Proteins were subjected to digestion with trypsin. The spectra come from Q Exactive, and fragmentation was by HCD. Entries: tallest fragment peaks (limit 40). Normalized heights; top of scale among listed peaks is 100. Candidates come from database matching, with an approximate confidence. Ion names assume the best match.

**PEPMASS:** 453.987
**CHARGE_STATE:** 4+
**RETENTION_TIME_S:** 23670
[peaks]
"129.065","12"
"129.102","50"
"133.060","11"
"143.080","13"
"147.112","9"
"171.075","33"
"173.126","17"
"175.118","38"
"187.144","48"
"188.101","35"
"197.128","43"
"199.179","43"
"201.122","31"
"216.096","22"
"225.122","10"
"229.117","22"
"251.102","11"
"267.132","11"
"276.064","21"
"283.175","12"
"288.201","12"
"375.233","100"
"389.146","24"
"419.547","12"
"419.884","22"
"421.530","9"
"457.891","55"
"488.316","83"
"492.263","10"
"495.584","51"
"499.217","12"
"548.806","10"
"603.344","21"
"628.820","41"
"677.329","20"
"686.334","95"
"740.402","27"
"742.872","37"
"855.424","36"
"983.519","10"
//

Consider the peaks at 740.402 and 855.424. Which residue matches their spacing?
The gap comes to 115.022. The residue that fits is aspartate (D), residue mass 115.027.

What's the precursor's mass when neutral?
The expression (m/z − 1.00728) × 4 evaluates to 1811.919 Da.

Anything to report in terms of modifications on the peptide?
Yes, as follows: carbamidomethylation on C6.

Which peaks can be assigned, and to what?
175.12 -> y1 +R | 288.20 -> y2 +I | 375.23 -> y3 +S | 488.32 -> y4 +I | 603.34 -> y5 +D | 740.40 -> y6 +H | 855.42 -> y7 +D | 983.52 -> y8 +K | 492.26 -> y8(2+) | 548.81 -> y9(2+) +L | 628.82 -> y10(2+) +C[+57.0215] | 419.55 -> y10(3+) | 686.33 -> y11(2+) +D | 457.89 -> y11(3+) | 742.87 -> y12(2+) +I | 495.58 -> y12(3+) | 216.10 -> b2 +NT | 677.33 -> y11-18(2+) | 188.10 -> a2 | 173.13 -> int(IS-28) | 201.12 -> int(IS) | 229.12 -> int(ID) | 276.06 -> int(DC[+57.0215]) | 389.15 -> int(IDC[+57.0215])

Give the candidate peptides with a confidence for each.
NTIIDC[+57.0215]LKDHDISIR (prob. 99%)

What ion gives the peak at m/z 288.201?
The peak at m/z 288.201 is y2: the last 2 residues (IR), charge 1+.